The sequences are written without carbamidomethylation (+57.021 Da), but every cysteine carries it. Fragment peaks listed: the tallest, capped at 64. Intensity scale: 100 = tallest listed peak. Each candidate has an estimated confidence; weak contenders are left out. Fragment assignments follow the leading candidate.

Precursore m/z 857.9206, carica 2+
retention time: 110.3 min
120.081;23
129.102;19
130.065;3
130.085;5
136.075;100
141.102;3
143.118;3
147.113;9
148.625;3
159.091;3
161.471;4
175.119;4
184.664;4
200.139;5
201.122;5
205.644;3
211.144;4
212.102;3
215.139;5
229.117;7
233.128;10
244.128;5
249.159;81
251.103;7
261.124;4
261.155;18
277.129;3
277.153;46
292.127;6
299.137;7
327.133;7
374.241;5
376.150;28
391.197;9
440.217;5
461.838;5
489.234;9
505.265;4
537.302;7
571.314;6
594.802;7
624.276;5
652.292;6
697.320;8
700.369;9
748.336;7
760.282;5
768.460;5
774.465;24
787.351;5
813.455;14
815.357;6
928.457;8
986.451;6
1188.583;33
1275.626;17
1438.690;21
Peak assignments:
| m/z | ion |
|---|---|
| 147.113 | y1 |
| 261.155 | y2 |
| 374.241 | y3 |
| 537.302 | y4 |
| 700.369 | y5 |
| 813.455 | y6 |
| 1188.583 | y9 |
| 594.802 | y9^2 |
| 1275.626 | y10 |
| 1438.690 | y11 |
| 277.153 | b2 |
| 440.217 | b3 |
| 787.351 | b6 |
| 129.102 | y1-H2O |
| 130.085 | y1-NH3 |
| 244.128 | y2-NH3 |
| 249.159 | a2 |
| 201.122 | internal DL-CO |
| 229.117 | internal DL |
| 233.128 | internal PY-CO |
| 251.103 | internal YS |
| 261.124 | internal PY |
| 299.137 | internal YY-CO |
| 327.133 | internal YY |
| 376.150 | internal PYD |
| 391.197 | internal YLN |
| 489.234 | internal PYDL |
| 815.357 | internal PYDLYY |
| 136.075 | imm Y |
Likeliest peptide: IYYSPYDLYYLNK
ID confidence: almost certain
Could also be: -
Modified residues: none
Calculated mass: 1713.8290 Da
Explained intensity: 75%
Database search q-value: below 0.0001
From protein: Large ribosomal subunit protein uL16m (MEDL_21705, A0A8S3RL38)
Residues whose order the peaks leave open: I1-Y2, P5-Y6

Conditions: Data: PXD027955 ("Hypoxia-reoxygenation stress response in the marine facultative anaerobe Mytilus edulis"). The sample comes from Mytilus edulis. Conditions of this sample: material: digestive gland mitochondria; extract: phosphoprotein enrichment; treatment: normoxic control. Protein digestion was performed with trypsin. Spectra were acquired on Q Exactive.